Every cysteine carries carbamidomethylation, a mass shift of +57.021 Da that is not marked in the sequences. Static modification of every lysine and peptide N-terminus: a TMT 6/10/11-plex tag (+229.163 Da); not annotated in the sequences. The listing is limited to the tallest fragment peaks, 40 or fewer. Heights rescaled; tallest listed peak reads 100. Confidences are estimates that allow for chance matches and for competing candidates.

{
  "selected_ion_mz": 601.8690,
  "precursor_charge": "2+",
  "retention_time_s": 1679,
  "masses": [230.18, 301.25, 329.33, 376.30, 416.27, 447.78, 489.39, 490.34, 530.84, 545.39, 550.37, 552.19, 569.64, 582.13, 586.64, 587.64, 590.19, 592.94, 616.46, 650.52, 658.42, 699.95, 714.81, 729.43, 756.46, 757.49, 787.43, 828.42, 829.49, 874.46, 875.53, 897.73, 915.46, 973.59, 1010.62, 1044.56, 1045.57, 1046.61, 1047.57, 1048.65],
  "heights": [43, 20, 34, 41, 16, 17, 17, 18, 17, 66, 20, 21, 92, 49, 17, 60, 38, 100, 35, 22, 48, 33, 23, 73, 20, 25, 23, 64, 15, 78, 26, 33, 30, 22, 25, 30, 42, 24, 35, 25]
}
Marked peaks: y5 587.64, y6 +A 658.42, y7 +E 787.43, y8 +S 874.46, b1 +V 329.33, b2 +S 416.27, b3 +E 545.39, b4 +A 616.46, b5 +I 729.43, b6 +V 828.42, b7 +S 915.46, b8-H2O 1010.62, a1 301.25, precursor-H2O++ 592.94, b6 13C 829.49, y8 13C 875.53
Peptide call: VSEAIVSIR
Probability correct: 99%
Also possible: none
Modified residues: only the fixed ones; Precursor mass error: +0.1 ppm; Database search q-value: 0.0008; Organism: Homo sapiens; Neutral mass: 1201.723 Da; Order taken from the database: I8-R9

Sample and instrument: The sample was prepared from Homo sapiens. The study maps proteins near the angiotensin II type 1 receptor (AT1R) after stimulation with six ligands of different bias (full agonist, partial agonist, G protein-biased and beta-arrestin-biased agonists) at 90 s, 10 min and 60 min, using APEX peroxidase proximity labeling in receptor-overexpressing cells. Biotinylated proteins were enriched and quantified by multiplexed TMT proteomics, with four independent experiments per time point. Sample details: material: cells (streptavidin-enriched proximity-labeled proteins); genotype: doxycycline-inducible AT1R-APEX overexpression; extract: biotin-streptavidin enrichment; method: TMT multiplexed labeling, Orbitrap. The sample was digested using trypsin. Fragment ions were generated by CID. Fragment masses are of low resolution, good to about 0.5 m/z.